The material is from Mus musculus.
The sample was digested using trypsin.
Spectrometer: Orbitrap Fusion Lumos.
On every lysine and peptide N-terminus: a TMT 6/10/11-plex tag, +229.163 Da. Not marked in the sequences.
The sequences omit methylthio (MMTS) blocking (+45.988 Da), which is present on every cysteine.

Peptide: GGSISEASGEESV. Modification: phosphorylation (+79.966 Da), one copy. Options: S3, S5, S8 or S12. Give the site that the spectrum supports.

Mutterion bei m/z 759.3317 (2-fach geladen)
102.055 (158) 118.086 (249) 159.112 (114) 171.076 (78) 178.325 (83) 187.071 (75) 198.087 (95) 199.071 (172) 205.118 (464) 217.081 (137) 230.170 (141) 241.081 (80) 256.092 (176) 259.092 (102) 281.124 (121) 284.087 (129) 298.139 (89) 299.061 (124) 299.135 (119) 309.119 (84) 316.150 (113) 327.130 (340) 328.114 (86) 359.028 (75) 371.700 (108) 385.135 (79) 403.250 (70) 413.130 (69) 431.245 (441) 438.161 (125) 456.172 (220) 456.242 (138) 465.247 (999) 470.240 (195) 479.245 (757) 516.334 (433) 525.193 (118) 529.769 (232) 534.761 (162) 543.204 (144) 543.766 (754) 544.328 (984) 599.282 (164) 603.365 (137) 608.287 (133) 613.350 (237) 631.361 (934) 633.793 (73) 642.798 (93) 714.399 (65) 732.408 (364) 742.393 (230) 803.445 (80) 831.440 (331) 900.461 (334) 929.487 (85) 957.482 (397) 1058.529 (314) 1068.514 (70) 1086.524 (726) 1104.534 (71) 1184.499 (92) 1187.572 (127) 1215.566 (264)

Compatible with b5 at 631.361 and b7 at 831.440: S8. Not compatible: S5. A fit to y2 at 205.118 and b10 at 1184.499 is obtained with S8 and not with S12. Ion(s) b3 at 431.245, b4 at 544.328 and b5 at 631.361: match for S8, no match for S3. Answer: S8 (GGSISEAS[+79.9663]GEESV).

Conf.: 0.99
Labelled peaks:
544.33	b4
631.36	b5
1086.52	b10-H3PO4
205.12	y2
431.25	b3
516.33	a4
957.48	b9-H3PO4
900.46	b8-H3PO4
831.44	b7
1215.57	b11-H3PO4
118.09	y1
613.35	b5-H2O
742.39	b6-H2O
102.06	Imm-E
230.17	cleaved tag
603.37	a5
316.15	y3-H2O
1184.50	b10
803.45	a7
403.25	a3